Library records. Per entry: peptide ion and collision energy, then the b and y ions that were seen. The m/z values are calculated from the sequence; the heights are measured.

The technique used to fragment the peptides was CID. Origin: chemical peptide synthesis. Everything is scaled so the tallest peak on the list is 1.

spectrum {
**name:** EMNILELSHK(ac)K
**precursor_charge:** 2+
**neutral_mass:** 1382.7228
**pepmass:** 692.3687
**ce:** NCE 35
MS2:
261.0904 (0.06) "b2" / 317.2183 (0.20) "y2" / 327.7003 (0.02) "y5²⁺" / 375.1333 (0.16) "b3" / 392.2216 (0.02) "y6²⁺" / 448.7636 (0.03) "y7²⁺"
454.2773 (0.18) "y3" / 488.2173 (0.19) "b4" / 505.3057 (0.04) "y8²⁺" / 534.2631 (0.04) "b9²⁺" / 541.3093 (0.49) "y4" / 562.3271 (0.22) "y9²⁺"
601.3014 (0.08) "b5" / 619.3159 (0.06) "b10²⁺" / 627.8474 (0.33) "y10²⁺" / 654.3933 (0.46) "y5" / 730.3440 (0.09) "b6" / 783.4359 (0.64) "y6"
843.4280 (0.09) "b7" / 896.5200 (1.00) "y7" / 930.4601 (0.03) "b8" / 1009.6041 (0.17) "y8" / 1067.5190 (0.09) "b9" / 1123.6470 (0.15) "y9"
1237.6245 (0.19) "b10" / 1254.6875 (0.04) "y10"
}

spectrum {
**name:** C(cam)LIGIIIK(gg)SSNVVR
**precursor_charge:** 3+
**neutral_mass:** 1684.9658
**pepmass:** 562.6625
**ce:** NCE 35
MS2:
175.1190 (0.04) "y1" / 244.1530 (0.03) "y4²⁺" / 274.1874 (0.25) "y2" / 331.1850 (0.03) "y6²⁺" / 373.2558 (0.05) "y3" / 387.2061 (0.20) "b3"
444.2275 (0.11) "b4" / 452.2540 (0.40) "y7²⁺" / 487.2987 (0.14) "y4" / 508.7960 (0.29) "y8²⁺" / 513.3124 (0.06) "b8²⁺" / 574.3307 (0.14) "y5"
600.3445 (0.02) "b10²⁺" / 621.8801 (0.06) "y10²⁺" / 650.3908 (0.53) "y11²⁺" / 657.3659 (0.03) "b11²⁺" / 661.3628 (0.47) "y6" / 670.3956 (0.20) "b6"
706.9328 (1.00) "y12²⁺" / 756.4343 (0.04) "b13²⁺" / 763.4749 (0.04) "y13²⁺" / 783.4797 (0.12) "b7" / 903.5007 (0.09) "y7" / 1016.5847 (0.03) "y8"
}

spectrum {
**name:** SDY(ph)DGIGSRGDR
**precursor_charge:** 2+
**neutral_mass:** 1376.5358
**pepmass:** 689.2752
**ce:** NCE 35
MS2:
290.1459 (0.01) "y2" / 324.1646 (0.05) "y6²⁺" / 347.1674 (0.05) "y3" / 380.7067 (0.03) "y7²⁺" / 409.2174 (1.00) "y8²⁺" / 446.0959 (0.03) "b3"
466.7309 (0.07) "y9²⁺" / 561.1229 (0.12) "b4" / 588.2457 (0.94) "y10²⁺" / 590.3005 (0.03) "y5" / 618.1443 (0.03) "b5" / 645.7592 (0.03) "y11²⁺"
647.3220 (0.14) "y6" / 731.2284 (0.04) "b6" / 760.4060 (0.01) "y7" / 788.2498 (0.01) "b7" / 817.4275 (0.10) "y8" / 1031.3829 (0.04) "b9"
1088.4044 (0.02) "b10" / 1203.4314 (0.24) "b11"
}

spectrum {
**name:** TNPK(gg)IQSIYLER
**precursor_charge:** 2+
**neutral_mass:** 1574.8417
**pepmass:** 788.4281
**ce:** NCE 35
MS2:
417.2456 (0.01) "y3" / 580.3090 (0.05) "y4" / 668.3726 (0.02) "b5" / 680.8828 (1.00) "y10²⁺" / 693.3930 (0.01) "y5" / 780.4250 (0.04) "y6"
908.4836 (0.07) "y7" / 996.5472 (0.02) "b8" / 1021.5677 (0.05) "y8" / 1360.7583 (0.02) "y10"
}

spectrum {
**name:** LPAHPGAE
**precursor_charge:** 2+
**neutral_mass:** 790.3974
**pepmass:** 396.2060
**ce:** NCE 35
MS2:
148.0604 (0.05) "y1" / 211.1441 (0.07) "b2" / 219.0975 (0.03) "y2" / 282.1812 (0.01) "b3" / 322.6794 (0.06) "b7²⁺" / 339.6639 (1.00) "y7²⁺"
373.1718 (0.48) "y4" / 419.2401 (0.27) "b4" / 510.2307 (0.02) "y5" / 516.2929 (0.02) "b5" / 573.3143 (0.03) "b6" / 581.2678 (0.27) "y6"
644.3515 (0.10) "b7" / 678.3206 (0.39) "y7"
}

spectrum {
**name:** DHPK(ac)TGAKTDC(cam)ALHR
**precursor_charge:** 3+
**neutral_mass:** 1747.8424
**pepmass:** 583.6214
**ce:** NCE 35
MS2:
175.1190 (0.01) "y1" / 253.0931 (0.19) "b2" / 312.1779 (0.01) "y2" / 328.6685 (0.01) "y5²⁺" / 425.2619 (0.01) "y3" / 436.7058 (0.04) "y7²⁺"
496.2990 (0.02) "y4" / 500.7533 (0.03) "y8²⁺" / 520.2514 (0.01) "b4" / 547.2673 (0.06) "b10²⁺" / 564.7826 (0.02) "y10²⁺" / 615.3064 (0.02) "y11²⁺"
656.3297 (0.04) "y5" / 700.3592 (0.02) "y12²⁺" / 749.3577 (1.00) "b7" / 771.3566 (0.03) "y6" / 787.8726 (0.04) "b14²⁺" / 872.4043 (0.03) "y7"
877.4526 (0.02) "b8"
}

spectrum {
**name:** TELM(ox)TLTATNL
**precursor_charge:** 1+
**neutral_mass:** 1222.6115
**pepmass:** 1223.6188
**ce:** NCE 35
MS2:
344.1816 (0.02) "b3" / 491.2170 (0.05) "b4" / 519.2773 (0.07) "y5" / 592.2647 (0.07) "b5" / 632.3614 (0.07) "y6" / 705.3488 (0.64) "b6"
733.4091 (0.14) "y7" / 806.3964 (0.43) "b7" / 877.4335 (1.00) "b8" / 880.4445 (0.18) "y8" / 978.4812 (0.80) "b9" / 993.5285 (0.39) "y9"
1092.5242 (1.00) "b10"
}

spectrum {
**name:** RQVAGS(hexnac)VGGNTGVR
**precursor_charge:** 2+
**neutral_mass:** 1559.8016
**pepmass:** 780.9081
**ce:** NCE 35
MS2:
285.1670 (0.03) "b2" / 331.2088 (0.07) "y3" / 384.2354 (0.03) "b3" / 432.2565 (0.07) "y4" / 455.2725 (0.06) "b4" / 512.2939 (0.05) "b5"
525.2647 (0.05) "y9²⁺" / 546.2994 (0.02) "y5" / 565.2834 (0.01) "b10²⁺" / 603.3209 (0.05) "y6" / 638.8282 (0.03) "y12²⁺" / 660.3423 (0.15) "y7"
702.8575 (0.05) "y13²⁺" / 759.4108 (1.00) "y8" / 802.4053 (0.01) "b6" / 901.4738 (0.01) "b7" / 958.4952 (0.03) "b8" / 1015.5167 (0.04) "b9"
1049.5222 (0.05) "y9" / 1106.5437 (0.10) "y10" / 1129.5596 (0.07) "b10" / 1177.5808 (0.17) "y11" / 1230.6073 (0.05) "b11" / 1276.6492 (0.24) "y12"
1287.6288 (0.10) "b12" / 1386.6971 (0.58) "b13" / 1404.7078 (0.74) "y13"
}

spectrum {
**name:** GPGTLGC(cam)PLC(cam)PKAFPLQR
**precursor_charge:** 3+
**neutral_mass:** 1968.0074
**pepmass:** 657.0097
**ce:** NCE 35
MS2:
313.1506 (0.02) "b4" / 426.2347 (0.05) "b5" / 478.7874 (0.05) "y8²⁺" / 483.2562 (0.01) "b6" / 513.3143 (0.02) "y4" / 558.8028 (0.05) "y9²⁺"
619.8046 (0.02) "b12²⁺" / 643.2868 (0.02) "b7" / 663.8712 (0.09) "y11²⁺" / 731.4199 (0.05) "y6" / 743.8865 (0.17) "y12²⁺" / 772.3972 (1.00) "y13²⁺"
828.9393 (0.47) "y14²⁺" / 833.9258 (0.02) "b16²⁺" / 853.4236 (0.02) "b9" / 859.5148 (0.01) "y7" / 879.4631 (0.09) "y15²⁺" / 897.9551 (0.01) "b17²⁺"
907.9738 (0.17) "y16²⁺" / 956.5676 (0.05) "y8"
}

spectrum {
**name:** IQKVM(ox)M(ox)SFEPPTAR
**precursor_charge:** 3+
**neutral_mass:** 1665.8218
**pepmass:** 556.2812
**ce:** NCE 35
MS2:
175.1190 (0.02) "y1" / 222.6319 (0.04) "y4²⁺" / 235.1603 (0.01) "b4²⁺" / 242.1499 (0.09) "b2" / 246.1561 (0.01) "y2" / 271.1583 (0.34) "y5²⁺"
347.2037 (0.03) "y3" / 370.2449 (0.02) "b3" / 382.1957 (0.02) "b6²⁺" / 409.2138 (0.02) "y7²⁺" / 425.7117 (0.05) "b7²⁺" / 444.2565 (0.17) "y4"
469.3133 (0.03) "b4" / 499.2459 (0.15) "b8²⁺" / 526.2475 (0.03) "y9²⁺" / 541.3093 (1.00) "y5" / 563.7672 (0.02) "b9²⁺" / 599.7652 (0.03) "y10²⁺"
612.2936 (0.05) "b10²⁺" / 616.3487 (0.03) "b5" / 649.2994 (0.04) "y11²⁺" / 670.3519 (0.31) "y6" / 713.3469 (0.53) "y12²⁺" / 746.8624 (0.01) "b13²⁺"
763.3841 (0.02) "b6" / 777.3762 (0.19) "y13²⁺" / 817.4203 (0.07) "y7" / 850.4161 (0.02) "b7" / 904.4523 (0.02) "y8" / 997.4846 (0.02) "b8"
1126.5271 (0.12) "b9"
}